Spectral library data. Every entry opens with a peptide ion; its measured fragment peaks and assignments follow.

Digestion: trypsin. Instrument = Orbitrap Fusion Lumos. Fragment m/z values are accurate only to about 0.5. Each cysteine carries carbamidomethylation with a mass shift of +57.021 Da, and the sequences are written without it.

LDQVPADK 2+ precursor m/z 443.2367
(101.15 9)
(129.16 7) y1-18
(130.13 6)
(147.15 10) y1
(157.13 4)
(167.19 8)
(168.18 4)
(169.19 5)
(171.21 4)
(173.19 4)
(174.19 3)
(175.28 6)
(182.21 3)
(183.18 15)
(185.20 3)
(197.07 7)
(198.18 5)
(199.21 3)
(200.23 5)
(201.19 18) a2
(211.30 3)
(215.13 3)
(215.95 6)
(226.18 3)
(227.19 3)
(228.23 3)
(229.13 15) b2
(233.24 3)
(244.14 16) y2-18
(246.23 4)
(262.25 14) y2
(284.18 15)
(297.21 3)
(302.23 3)
(307.11 3)
(308.01 7)
(320.33 6)
(329.34 3)
(330.30 6)
(333.30 7) y3
(343.17 4)
(354.28 10)
(357.19 15) b3
(383.40 3)
(393.45 5)
(412.27 7) y4-18
(425.30 5)
(426.27 3)
(430.30 100) y4
(431.23 6) y4 iso1
(439.30 3) b4-17
(493.26 3)
(511.46 2)
(529.38 18) y5
(532.38 5)
(553.29 3) b5
(554.31 3)
(625.40 3)
(639.43 5) y6-18
(640.36 11) y6-17
(657.38 9) y6
(687.52 3)
(772.45 22) y7
(773.42 3) y7 iso1
Est. probability: 0.99

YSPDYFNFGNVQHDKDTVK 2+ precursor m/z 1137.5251
(110.17 30) immonium H
(129.14 24) y1-18
(136.00 58)
(147.09 43) y1
(175.13 25)
(185.25 22)
(213.16 99)
(223.20 27) a2
(244.11 22)
(246.28 20) y2
(300.19 32)
(311.15 23)
(330.04 30)
(341.29 26)
(347.25 48) y3
(348.19 39)
(376.11 82)
(427.20 23)
(428.57 25)
(430.33 20)
(435.02 28)
(444.25 24) y4-18
(462.27 28) y4
(463.03 44)
(495.27 47)
(513.25 19)
(523.29 33)
(559.32 24)
(565.25 21)
(579.29 21)
(590.35 76) y5
(592.19 39)
(598.39 20)
(626.34 26) b5
(637.38 28)
(696.43 34)
(705.51 38) y6
(708.41 23)
(756.02 25)
(778.25 26)
(784.35 22)
(806.43 25)
(807.47 55)
(824.43 35)
(842.47 54) y7
(894.73 30)
(906.38 48) y15(2+)
(920.56 27)
(939.50 29)
(952.42 22) y8-18
(955.45 20)
(970.61 35) y8
(991.56 32)
(1004.01 49)
(1012.79 80) y17(2+)
(1030.55 93)
(1055.87 22)
(1073.53 22) b9-18
(1093.51 30)
(1105.63 29)
(1119.56 100)
(1120.47 23)
(1128.65 42) precursor-18(2+)
(1240.56 39) y11
Est. probability: 0.99